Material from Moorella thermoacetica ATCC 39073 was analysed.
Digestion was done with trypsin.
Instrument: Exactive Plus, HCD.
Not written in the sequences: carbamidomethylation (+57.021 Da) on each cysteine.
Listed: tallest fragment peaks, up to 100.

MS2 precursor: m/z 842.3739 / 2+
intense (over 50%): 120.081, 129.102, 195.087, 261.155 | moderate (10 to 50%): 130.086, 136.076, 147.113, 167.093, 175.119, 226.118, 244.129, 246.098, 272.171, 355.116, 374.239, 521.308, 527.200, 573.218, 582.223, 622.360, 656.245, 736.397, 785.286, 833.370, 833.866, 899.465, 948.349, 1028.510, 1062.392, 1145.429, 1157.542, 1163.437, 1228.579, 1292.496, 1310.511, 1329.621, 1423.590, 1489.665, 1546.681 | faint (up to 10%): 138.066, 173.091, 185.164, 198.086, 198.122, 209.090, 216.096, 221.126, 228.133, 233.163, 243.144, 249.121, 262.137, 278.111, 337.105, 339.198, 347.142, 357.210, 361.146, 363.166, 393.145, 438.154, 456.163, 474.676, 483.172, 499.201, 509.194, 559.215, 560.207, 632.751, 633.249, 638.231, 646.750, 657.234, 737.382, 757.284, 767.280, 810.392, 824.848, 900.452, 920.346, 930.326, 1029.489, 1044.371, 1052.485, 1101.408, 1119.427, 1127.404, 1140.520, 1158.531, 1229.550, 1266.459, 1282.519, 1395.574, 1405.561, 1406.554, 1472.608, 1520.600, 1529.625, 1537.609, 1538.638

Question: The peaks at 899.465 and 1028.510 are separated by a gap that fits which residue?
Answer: Observed 129.045, residue mass 129.043, matched to glutamate (E).

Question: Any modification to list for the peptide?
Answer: None.

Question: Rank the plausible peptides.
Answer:
* HGCTAEEYNTFLNK	99%

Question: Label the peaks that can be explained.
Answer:
147.113	y1
261.155	y2
374.239	y3
521.308	y4
622.360	y5
736.397	y6
899.465	y7
1028.510	y8
1157.542	y9
1228.579	y10
1329.621	y11
1489.665	y12
1546.681	y13
195.087	b2
355.116	b3
456.163	b4
527.200	b5
656.245	b6
785.286	b7
393.145	b7^2
948.349	b8
474.676	b8^2
1062.392	b9
1163.437	b10
582.223	b10^2
1310.511	b11
1423.590	b12
129.102	y1-18
130.086	y1-17
243.144	y2-18
244.129	y2-17
357.210	y3-17
1140.520	y9-17
337.105	b3-18
438.154	b4-18
509.194	b5-18
638.231	b6-18
767.280	b7-18
930.326	b8-18
1044.371	b9-18
1145.429	b10-18
573.218	b10-18^2
1292.496	b11-18
646.750	b11-18^2
1406.554	b12-17
1520.600	b13-17
167.093	a2
1282.519	a11
833.370	p-18^2
833.866	p-17^2
173.091	internal TA
198.086	internal NT-18
216.096	internal NT
221.126	internal TF-28
228.133	internal LN
249.121	internal TF
278.111	internal YN
363.166	internal NTF
120.081	imm. F
136.076	imm. Y

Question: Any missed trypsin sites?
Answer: Missed sites: 0.

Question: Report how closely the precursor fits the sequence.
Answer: Theoretical m/z = 842.3752, thus error = -1.6 ppm.